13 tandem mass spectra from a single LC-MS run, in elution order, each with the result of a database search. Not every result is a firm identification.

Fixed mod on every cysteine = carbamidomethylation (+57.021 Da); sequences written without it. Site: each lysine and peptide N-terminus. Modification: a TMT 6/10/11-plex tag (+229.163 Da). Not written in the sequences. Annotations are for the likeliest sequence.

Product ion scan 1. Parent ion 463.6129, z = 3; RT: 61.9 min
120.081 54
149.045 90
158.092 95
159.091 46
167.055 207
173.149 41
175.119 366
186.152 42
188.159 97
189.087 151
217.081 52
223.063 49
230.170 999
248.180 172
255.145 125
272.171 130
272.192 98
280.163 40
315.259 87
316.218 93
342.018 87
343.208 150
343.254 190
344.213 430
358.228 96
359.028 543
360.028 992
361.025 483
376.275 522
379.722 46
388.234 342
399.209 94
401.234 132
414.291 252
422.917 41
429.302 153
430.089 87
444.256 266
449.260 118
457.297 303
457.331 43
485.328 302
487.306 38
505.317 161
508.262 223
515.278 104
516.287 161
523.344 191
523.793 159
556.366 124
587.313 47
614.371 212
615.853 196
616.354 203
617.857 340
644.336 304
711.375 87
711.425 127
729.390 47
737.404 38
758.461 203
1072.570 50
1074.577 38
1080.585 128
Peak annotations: 230.170 [tag ion], 315.259 [a1], 343.254 [b1], 376.275 [y1], 379.722 [y4-NH3^2], 388.234 [y4^2], 414.291 [b2], 457.331 [a3], 485.328 [b3], 487.306 [y2-H2O], 505.317 [y2], 515.278 [y7-NH3^2], 523.793 [y7^2], 614.371 [b4]
What it could be:
* IAAENREK (confidence 90%)
Intensity explained: 29% | Backbone bonds with an ion: 6 of 7 | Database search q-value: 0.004

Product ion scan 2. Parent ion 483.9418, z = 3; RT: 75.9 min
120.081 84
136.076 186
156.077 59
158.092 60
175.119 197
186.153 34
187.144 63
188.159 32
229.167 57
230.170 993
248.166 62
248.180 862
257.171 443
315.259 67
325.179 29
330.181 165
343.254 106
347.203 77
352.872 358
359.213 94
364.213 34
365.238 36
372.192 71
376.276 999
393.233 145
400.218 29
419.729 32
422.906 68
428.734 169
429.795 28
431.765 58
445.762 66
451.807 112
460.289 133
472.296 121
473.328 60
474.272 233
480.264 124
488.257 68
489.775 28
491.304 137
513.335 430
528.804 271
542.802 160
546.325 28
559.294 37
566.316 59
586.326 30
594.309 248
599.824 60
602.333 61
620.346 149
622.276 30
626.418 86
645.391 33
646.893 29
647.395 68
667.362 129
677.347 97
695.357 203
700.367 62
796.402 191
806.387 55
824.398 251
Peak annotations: 136.076 [imm(Y)], 230.170 [tag ion], 257.171 [y2^2], 365.238 [a1], 376.276 [y1], 393.233 [b1], 480.264 [b2], 513.335 [y2], 566.316 [a3], 594.309 [b3], 626.418 [y3], 667.362 [a4], 677.347 [b4-H2O], 695.357 [b4], 796.402 [a5], 806.387 [b5-H2O], 824.398 [b5]
What it could be:
* YSNTEIHK (confidence 98%)
Intensity explained: 49% | Backbone bonds with an ion: 7 of 7 | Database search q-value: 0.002

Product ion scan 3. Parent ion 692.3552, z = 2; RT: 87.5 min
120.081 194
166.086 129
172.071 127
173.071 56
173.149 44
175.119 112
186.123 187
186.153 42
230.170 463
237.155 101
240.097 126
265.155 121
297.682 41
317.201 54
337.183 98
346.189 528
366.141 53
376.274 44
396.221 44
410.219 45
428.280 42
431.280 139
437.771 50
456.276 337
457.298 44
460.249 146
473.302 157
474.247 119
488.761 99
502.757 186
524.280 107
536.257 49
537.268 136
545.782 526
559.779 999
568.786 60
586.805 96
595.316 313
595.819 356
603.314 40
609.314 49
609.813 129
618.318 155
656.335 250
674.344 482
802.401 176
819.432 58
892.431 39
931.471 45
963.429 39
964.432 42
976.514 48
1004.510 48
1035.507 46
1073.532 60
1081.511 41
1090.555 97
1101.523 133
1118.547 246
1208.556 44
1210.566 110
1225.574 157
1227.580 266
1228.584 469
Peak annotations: no assignments
What it could be: no confident match

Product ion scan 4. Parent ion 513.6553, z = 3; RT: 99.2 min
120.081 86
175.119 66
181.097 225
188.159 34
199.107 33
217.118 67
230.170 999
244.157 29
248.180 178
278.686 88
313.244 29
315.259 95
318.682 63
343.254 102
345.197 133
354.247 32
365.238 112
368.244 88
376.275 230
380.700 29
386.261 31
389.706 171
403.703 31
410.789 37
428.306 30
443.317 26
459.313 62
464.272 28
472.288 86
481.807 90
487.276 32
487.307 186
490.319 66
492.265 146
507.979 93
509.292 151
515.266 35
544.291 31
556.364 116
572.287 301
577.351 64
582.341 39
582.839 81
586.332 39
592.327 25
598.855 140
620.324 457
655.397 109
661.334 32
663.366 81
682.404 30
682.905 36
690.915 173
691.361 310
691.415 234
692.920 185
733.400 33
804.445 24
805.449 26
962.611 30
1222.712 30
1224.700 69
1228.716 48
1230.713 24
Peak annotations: no assignments
What it could be: no peptide assigned

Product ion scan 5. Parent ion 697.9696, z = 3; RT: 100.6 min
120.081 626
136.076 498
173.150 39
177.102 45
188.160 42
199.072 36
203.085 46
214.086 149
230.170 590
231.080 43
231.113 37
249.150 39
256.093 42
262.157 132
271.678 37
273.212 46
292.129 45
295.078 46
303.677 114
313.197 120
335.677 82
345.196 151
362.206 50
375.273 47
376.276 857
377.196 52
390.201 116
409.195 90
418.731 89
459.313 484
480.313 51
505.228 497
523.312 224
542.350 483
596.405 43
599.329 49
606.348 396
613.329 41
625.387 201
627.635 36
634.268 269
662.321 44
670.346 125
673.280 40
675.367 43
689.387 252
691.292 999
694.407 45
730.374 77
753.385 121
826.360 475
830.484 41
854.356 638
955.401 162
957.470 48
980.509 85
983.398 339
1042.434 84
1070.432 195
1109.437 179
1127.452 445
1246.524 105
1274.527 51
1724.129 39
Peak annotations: no assignments
What it could be: unidentified

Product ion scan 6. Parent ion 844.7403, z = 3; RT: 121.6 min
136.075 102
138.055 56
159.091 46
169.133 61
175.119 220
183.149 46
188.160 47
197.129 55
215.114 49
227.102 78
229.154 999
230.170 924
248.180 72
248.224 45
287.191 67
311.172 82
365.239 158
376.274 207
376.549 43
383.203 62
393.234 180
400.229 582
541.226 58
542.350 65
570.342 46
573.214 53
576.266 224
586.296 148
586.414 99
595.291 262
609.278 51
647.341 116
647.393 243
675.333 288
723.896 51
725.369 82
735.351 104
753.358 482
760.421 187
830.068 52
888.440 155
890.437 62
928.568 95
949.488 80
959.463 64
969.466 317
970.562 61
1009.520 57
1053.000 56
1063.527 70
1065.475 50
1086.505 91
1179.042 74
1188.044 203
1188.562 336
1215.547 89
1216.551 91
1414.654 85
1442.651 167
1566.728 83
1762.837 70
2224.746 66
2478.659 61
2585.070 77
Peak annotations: 136.075 [imm(Y)], 159.091 [imm(W)], 175.119 [y1], 215.114 [y2-NH3], 230.170 [tag ion], 311.172 [internal PVN], 365.239 [a1], 383.203 [y4-NH3], 393.234 [b1], 400.229 [y4], 586.296 [y6], 595.291 [b3], 725.369 [y7-NH3], 735.351 [y12^2], 753.358 [b5], 888.440 [y8-NH3], 890.437 [y15^2], 949.488 [b7], 969.466 [y17^2], 1063.527 [b8], 1188.562 [y10-NH3], 1566.728 [y13-NH3], 1762.837 [y15-NH3]
What it could be:
* YSDGTPVNYTNWYRGEPAGR (confidence 90%)
Intensity explained: 50% | Backbone bonds with an ion: 8 of 19 | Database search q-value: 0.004

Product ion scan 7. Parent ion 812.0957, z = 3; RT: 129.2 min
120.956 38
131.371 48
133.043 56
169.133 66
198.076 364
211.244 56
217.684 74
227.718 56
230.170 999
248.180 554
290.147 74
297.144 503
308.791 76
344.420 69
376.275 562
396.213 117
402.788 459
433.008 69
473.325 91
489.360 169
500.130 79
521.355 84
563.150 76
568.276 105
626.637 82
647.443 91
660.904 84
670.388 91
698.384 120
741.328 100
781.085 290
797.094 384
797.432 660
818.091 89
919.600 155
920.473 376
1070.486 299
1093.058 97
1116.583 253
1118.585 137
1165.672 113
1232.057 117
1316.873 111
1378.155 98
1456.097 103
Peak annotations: no assignments
What it could be: no confident match

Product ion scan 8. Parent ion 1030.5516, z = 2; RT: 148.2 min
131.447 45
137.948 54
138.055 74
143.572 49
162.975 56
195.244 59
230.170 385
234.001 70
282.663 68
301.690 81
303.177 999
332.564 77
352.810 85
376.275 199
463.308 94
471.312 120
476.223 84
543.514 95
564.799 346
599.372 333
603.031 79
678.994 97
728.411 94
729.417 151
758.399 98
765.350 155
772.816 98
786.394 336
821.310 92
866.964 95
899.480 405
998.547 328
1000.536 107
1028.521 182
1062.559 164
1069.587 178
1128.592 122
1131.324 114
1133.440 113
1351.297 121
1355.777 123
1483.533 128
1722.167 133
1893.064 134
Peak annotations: 230.170 [tag ion], 303.177 [y2], 758.399 [a5], 765.350 [y6], 786.394 [b5], 899.480 [b6], 998.547 [b7], 1062.559 [y9], 1069.587 [b8]
What it could be:
* GQENQLVALIPYSDQR (confidence 80%)
* none of these (confidence 20%)

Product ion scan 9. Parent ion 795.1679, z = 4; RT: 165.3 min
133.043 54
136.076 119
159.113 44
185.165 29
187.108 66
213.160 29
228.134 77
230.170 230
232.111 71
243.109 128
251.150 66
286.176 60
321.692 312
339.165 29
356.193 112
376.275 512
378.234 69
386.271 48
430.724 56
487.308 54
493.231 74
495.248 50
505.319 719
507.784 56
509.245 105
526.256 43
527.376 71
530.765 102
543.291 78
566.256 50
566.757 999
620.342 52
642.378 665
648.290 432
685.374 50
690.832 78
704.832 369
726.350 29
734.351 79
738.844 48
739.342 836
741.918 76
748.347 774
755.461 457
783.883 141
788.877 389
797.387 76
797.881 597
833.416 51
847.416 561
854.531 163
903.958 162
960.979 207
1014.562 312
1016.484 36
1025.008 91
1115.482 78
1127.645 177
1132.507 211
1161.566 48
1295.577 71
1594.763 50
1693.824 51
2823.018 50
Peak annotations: no assignments
What it could be: none found

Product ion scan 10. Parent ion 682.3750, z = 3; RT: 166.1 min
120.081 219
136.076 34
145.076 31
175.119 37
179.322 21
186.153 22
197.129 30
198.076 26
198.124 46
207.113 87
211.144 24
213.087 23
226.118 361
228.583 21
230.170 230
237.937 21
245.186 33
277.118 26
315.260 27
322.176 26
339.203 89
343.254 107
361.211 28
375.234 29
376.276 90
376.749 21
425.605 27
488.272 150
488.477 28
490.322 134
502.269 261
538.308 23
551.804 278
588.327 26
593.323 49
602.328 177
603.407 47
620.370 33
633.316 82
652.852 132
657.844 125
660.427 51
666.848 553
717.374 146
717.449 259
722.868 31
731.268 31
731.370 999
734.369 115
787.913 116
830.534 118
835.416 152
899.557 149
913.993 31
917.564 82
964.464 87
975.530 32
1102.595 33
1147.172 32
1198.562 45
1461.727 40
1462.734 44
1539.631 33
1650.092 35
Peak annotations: no assignments
What it could be: not identified

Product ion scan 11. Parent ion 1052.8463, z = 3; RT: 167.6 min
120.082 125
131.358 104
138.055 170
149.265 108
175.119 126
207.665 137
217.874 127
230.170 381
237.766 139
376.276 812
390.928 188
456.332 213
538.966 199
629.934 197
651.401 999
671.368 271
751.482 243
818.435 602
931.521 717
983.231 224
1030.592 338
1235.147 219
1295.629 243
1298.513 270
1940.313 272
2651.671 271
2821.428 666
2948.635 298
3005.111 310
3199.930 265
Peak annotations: no assignments
What it could be: no confident match

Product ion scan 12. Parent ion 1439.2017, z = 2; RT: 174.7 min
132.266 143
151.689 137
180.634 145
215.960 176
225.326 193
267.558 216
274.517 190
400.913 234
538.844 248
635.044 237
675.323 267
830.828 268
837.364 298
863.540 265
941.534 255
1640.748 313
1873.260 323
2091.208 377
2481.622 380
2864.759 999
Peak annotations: no assignments
What it could be: no reliable match

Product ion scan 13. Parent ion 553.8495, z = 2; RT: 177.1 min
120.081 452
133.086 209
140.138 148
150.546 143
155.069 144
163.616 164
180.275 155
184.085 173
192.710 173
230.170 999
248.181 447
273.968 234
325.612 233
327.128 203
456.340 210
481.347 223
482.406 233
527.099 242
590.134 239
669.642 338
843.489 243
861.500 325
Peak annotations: no assignments
What it could be: unidentified

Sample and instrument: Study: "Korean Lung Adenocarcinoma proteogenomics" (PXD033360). Sampled organism(s): Homo sapiens. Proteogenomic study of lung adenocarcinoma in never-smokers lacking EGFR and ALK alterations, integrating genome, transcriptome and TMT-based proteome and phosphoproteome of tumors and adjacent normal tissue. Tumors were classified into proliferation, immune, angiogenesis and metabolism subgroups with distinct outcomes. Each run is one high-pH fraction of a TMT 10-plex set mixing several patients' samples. Conditions of this sample: material: lung tissue; clinical group: never-smoker lung adenocarcinoma without EGFR or ALK alteration; extract: tryptic peptides, high-pH reversed-phase fraction, global proteome; fraction: 12. The protease here was trypsin. MS/MS on Q Exactive, fragmentation by HCD.